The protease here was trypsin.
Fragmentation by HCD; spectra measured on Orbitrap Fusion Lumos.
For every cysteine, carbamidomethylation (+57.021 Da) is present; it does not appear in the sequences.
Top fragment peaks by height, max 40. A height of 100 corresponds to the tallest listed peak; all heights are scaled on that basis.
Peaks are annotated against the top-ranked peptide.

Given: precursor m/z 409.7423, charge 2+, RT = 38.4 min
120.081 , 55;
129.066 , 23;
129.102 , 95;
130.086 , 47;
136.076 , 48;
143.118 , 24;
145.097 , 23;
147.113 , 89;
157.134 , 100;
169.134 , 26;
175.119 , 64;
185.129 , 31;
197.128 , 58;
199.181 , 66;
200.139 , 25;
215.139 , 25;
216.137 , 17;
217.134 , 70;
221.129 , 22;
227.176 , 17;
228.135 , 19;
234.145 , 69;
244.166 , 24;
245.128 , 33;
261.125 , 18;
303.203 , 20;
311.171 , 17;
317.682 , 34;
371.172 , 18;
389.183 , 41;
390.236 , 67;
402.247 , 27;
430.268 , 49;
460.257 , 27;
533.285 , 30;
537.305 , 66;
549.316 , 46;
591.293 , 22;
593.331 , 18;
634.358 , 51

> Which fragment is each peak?
y1 +K at 147.113 | y3 +GV at 303.203 | y4 +S at 390.236 | y5 +F at 537.305 | y6 +P at 634.358 | y6++ at 317.682 | b2 +LA at 185.129 | y1-H2O at 129.102 | y1-NH3 at 130.086 | a2 at 157.134 | int(PFSG) at 389.183 | imm F at 120.081

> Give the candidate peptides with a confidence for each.
LAPFSGVK
Match probability: 99%
Competing matches: nothing close

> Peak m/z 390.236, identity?
It is y4 at m/z 390.236: the last 4 residues (SGVK), charge 1+.

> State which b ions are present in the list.
b2.

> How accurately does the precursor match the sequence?
The mass error is +0.3 ppm, as the calculated m/z is 409.7422.

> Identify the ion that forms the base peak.
m/z 157.134 is a2: the first 2 residues (LA), charge 1+, minus CO.